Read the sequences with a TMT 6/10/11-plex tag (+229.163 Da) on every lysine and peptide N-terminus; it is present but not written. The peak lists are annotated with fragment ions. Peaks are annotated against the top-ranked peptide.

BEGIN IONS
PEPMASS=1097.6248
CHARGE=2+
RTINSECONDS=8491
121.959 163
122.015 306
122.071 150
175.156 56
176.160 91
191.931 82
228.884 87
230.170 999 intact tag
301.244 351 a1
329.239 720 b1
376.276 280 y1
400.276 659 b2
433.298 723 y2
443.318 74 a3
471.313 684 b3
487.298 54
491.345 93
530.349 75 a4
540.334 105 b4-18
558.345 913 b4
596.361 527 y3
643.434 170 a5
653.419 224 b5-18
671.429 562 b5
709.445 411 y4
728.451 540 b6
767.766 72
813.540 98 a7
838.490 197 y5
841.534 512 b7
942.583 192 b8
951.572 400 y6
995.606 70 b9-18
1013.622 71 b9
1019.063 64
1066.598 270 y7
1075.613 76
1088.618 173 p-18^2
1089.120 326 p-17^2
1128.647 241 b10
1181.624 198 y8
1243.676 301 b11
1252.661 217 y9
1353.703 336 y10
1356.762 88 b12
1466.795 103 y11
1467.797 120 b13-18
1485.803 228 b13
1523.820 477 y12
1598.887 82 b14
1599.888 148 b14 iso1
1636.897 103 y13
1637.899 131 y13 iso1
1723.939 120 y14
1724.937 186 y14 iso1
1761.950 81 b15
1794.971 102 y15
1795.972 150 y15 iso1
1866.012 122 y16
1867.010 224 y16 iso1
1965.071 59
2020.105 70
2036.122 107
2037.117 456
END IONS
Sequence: VAASIGLTADDLELYGK (very strong)
Matched intensity: 88%; Backbone bonds with an ion: 16 of 16; From protein: Formate--tetrahydrofolate ligase (fhs, A0AAP8J335); Residues: 21-37; Species: Lacticaseibacillus rhamnosus; Observed mass: 2193.235 Da; Order not shown by the fragments: none

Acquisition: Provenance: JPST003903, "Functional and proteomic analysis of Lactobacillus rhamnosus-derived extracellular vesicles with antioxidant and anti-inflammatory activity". Source species: Lacticaseibacillus rhamnosus. Vesicles lysed in 8 M urea, reduced with DTT, alkylated with iodoacetamide, trypsin digested, C18 desalted, TMT 6-plex labelled and pooled; nano-LC on PepMap C18 50 cm, 180 min gradient, Orbitrap Exploris 480. Protein cleavage by trypsin. Fragmentation was carried out by HCD.